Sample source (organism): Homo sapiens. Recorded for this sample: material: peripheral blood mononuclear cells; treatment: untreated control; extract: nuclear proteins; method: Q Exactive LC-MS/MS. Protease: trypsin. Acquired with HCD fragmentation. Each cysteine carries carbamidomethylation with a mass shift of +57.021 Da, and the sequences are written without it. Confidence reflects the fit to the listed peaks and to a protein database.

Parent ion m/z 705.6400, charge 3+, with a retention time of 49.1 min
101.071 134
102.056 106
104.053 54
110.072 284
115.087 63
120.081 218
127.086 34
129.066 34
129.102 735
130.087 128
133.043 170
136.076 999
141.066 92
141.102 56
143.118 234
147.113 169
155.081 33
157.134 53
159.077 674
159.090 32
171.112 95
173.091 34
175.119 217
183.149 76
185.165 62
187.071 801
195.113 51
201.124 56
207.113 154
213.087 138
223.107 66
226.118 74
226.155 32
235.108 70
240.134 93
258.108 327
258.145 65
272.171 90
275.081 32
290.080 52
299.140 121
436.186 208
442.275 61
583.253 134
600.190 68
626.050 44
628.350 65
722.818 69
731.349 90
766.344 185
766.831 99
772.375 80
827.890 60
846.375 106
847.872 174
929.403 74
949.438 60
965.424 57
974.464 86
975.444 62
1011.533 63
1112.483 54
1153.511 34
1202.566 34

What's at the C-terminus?
K (lysine).

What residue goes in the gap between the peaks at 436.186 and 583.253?
Difference 147.067, in line with phenylalanine (F) (residue mass 147.068).

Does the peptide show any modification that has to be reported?
No modification to report.

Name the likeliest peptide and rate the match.
DAAYYSYQNRYHFCEK
Chance of being right: 0.99

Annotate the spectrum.
imm Q (101.071); imm E (102.056); imm H (110.072); imm F (120.081); y1-H2O+ (129.102); y1-NH3+ (130.087); imm C(cam) (133.043); imm Y (136.076); y1+ (147.113); a2+ (159.077); b2+ (187.071); int(AY-CO) (207.113); int(AY) (235.108); b3+ (258.108); y2-H2O+ (258.145); int(CE) (290.080); y3+ (436.186); y4+ (583.253); y10++ (722.818); y11++ (766.344); b12++ (766.831); y12++ (847.872); y13++ (929.403); y8+ (1153.511)

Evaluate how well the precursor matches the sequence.
The error is +1.4 ppm, given a calculated m/z of 705.6390.